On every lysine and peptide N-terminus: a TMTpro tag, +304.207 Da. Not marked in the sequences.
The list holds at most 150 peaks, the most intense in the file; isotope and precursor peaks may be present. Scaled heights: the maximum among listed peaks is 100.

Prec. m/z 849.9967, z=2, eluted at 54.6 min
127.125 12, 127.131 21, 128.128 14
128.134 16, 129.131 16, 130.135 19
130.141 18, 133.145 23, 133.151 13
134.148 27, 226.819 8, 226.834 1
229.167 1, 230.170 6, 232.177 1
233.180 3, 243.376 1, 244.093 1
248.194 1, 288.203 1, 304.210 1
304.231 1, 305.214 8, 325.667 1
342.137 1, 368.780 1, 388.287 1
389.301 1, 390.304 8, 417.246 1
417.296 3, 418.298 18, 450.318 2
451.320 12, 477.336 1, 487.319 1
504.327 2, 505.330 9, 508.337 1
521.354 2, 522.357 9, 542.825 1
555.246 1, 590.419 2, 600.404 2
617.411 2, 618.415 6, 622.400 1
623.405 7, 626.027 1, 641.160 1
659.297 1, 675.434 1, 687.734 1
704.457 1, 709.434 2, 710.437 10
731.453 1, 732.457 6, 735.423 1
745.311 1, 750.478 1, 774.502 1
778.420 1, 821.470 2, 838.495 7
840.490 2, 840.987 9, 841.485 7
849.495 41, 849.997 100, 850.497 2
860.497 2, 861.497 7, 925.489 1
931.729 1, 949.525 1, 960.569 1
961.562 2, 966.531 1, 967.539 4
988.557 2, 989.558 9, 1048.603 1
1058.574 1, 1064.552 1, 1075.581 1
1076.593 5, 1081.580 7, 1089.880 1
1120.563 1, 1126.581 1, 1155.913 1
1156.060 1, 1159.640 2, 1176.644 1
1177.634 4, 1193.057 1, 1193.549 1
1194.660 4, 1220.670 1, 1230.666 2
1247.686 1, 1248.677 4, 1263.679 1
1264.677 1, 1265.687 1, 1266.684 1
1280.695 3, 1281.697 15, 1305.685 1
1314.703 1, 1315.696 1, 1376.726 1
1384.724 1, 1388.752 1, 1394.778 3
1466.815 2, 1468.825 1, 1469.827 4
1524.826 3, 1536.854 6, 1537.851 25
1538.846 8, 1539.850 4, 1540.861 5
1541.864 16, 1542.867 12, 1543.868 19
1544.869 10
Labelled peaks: 451.320 is y1 +K | 522.357 is y2 +A | 623.405 is y3 +T | 710.437 is y4 +S | 838.495 is y5 +Q | 967.539 is y6 +E | 1081.580 is y7 +N | 1194.660 is y8 +L | 1281.697 is y9 +S | 418.298 is b1 +I | 505.330 is b2 +S | 618.415 is b3 +L | 732.457 is b4 +N | 861.497 is b5 +E | 989.558 is b6 +Q | 1076.593 is b7 +S | 1177.634 is b8 +T | 1248.677 is b9 +A | 821.470 is y5-NH3 | 949.525 is y6-H2O | 1064.552 is y7-NH3 | 1176.644 is y8-H2O | 1263.679 is y9-H2O | 487.319 is b2-H2O | 600.404 is b3-H2O | 1058.574 is b7-H2O | 1230.666 is b9-H2O | 390.304 is a1 | 477.336 is a2 | 590.419 is a3 | 704.457 is a4 | 961.562 is a6 | 840.987 is p-H2O(2+) | 849.997 is p(2+) | 244.093 is int NE | 305.214 is cleaved tag | 127.125 is tag reporter | 127.131 is tag reporter | 128.128 is tag reporter | 128.134 is tag reporter | 129.131 is tag reporter | 130.135 is tag reporter | 130.141 is tag reporter | 133.145 is tag reporter | 133.151 is tag reporter | 134.148 is tag reporter | 841.485 is p-H2O(2+)+i | 850.497 is p(2+)+i | 1264.677 is y9-H2O+i | 1265.687 is y9-H2O+2i | 1266.684 is y9-H2O+3i
Sequences that fit:
1) ISLNEQSTAK: 0.99
Chemical formula: C61[13C]14H129N15[15N]4O24
Theoretical neutral mass: 1697.9809 Da
Precursor error: -1.2 ppm
Explained intensity: 67%
Cleavages seen: 9 of 9
Protein match: Uncharacterized protein (Bd0161, Q6MRC7)
Location: 317-326
Protein's organism: Bdellovibrio bacteriovorus
Order taken from the database: none
Probably mixed in: TVGLVGESGSGK, charge 2, m/z 850.00; its peaks: 508.337 is y2 | 675.434 is b4 | 774.502 is b5 | 925.489 is y7 | 960.569 is b7

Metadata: The sample was sourced from Bdellovibrio bacteriovorus HD100. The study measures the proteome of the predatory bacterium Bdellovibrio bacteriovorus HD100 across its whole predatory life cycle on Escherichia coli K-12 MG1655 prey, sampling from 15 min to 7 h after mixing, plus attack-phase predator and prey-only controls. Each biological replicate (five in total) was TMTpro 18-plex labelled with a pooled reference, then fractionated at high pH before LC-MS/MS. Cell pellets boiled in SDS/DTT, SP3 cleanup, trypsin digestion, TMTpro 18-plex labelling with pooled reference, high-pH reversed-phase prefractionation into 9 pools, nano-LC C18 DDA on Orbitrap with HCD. Sample details: strain: HD100 and K-12 MG1655; material: cell pellet; genotype: wild type; medium: Ca/HEPES buffer. Peptides were produced with trypsin as the protease. The mass spectrometer was Orbitrap Fusion Lumos.